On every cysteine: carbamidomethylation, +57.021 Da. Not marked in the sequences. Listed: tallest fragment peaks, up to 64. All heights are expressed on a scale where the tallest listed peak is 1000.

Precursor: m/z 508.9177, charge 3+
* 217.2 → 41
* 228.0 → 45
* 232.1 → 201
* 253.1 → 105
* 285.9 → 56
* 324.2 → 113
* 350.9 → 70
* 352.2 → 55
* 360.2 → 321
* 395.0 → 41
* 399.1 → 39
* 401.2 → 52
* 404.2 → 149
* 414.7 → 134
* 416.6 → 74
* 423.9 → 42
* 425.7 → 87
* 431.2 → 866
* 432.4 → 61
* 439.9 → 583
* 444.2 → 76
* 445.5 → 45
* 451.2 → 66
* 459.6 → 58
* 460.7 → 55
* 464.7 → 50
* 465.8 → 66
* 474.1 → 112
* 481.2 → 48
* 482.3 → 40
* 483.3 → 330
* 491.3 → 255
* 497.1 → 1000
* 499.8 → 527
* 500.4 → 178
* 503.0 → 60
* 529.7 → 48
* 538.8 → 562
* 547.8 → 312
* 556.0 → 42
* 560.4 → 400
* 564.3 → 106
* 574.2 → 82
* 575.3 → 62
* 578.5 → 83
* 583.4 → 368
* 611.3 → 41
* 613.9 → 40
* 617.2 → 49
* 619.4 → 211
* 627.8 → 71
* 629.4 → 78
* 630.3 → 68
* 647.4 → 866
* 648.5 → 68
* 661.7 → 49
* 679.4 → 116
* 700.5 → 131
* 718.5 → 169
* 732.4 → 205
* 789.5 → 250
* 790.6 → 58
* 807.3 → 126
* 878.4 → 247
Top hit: DHVVLDQASEAQGR (high, 99%)
Mods: none; Chemical formula: C62H101N21O24; Precursor error: -1.0 ppm; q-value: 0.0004
Ions assigned: y2 232.1; y3 360.2; y4 431.2; y5 560.4; y7 718.5; y8++ 423.9; y9++ 481.2; b2 253.1; b3 352.2; b4 451.2; b5 564.3; b6 679.4; b7 807.3; b7++ 404.2; b8 878.4; b8++ 439.9; b9++ 483.3; b10++ 547.8; b11++ 583.4; y6-H2O 629.4; y8-H2O++ 414.7; y11-H2O++ 578.5; b7-H2O 789.5; b10-H2O++ 538.8; a3 or y6++ 324.2; y6 or b12++ 647.4; y4 M+1 432.4; b7-H2O M+1 790.6

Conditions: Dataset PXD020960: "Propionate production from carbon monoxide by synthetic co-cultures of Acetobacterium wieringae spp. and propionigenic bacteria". Organisms in this study: Acetobacterium wieringae and Anaerotignum neopropionicum DSM 3847. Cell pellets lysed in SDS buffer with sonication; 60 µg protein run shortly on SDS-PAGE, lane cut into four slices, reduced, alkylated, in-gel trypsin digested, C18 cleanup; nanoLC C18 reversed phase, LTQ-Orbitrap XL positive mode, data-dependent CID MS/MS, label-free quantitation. The sample: strain: Acetobacterium wieringae strain JM + Anaerotignum neopropionicum DSM 3847; material: cell pellet; treatment: carbon monoxide with 20 mM acetate; medium: basal medium with 1 mM formate, 0.1 g/L yeast extract, 20 mM acetate, CO/N2/CO2 (50:30:20) headspace; time: day 4; extract: SDS lysate, in-gel trypsin digest; fraction: gel slice 2. Protein cleavage by trypsin. Fragmentation = CID. MS2 resolution: low (0.5 m/z tolerance).